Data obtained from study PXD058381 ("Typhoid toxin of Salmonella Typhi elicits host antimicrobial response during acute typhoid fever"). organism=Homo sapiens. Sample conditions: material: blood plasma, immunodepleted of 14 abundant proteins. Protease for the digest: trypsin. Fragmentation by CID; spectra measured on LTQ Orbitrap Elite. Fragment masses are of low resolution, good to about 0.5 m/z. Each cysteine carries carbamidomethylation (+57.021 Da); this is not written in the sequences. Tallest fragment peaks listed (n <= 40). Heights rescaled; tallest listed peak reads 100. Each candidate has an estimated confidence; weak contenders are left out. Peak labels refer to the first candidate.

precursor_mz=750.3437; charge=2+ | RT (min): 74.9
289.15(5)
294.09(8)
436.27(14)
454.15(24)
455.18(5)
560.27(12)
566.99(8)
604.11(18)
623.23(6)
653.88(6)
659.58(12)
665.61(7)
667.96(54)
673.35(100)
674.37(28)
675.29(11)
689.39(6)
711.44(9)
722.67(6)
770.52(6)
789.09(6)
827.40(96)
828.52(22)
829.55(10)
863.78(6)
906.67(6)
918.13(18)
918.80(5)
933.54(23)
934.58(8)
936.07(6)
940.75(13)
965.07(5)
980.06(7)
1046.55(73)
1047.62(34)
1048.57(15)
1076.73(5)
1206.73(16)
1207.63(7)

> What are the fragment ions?
673.35,b5
827.40,y6
1046.55,b8
667.96,b10^2
1047.62,b8 iso1
674.37,b5 iso1
454.15,y3
933.54,b7
828.52,y6 iso1
604.11,b9^2
1206.73,b9
436.27,y3-18
940.75,y7
560.27,b4
294.09,y2
934.58,b7 iso1
1207.63,b9 iso1
770.52,b6
289.15,a2
455.18,y3 iso1

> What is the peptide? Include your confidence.
CRDQLPYICQF
Conf.: 99%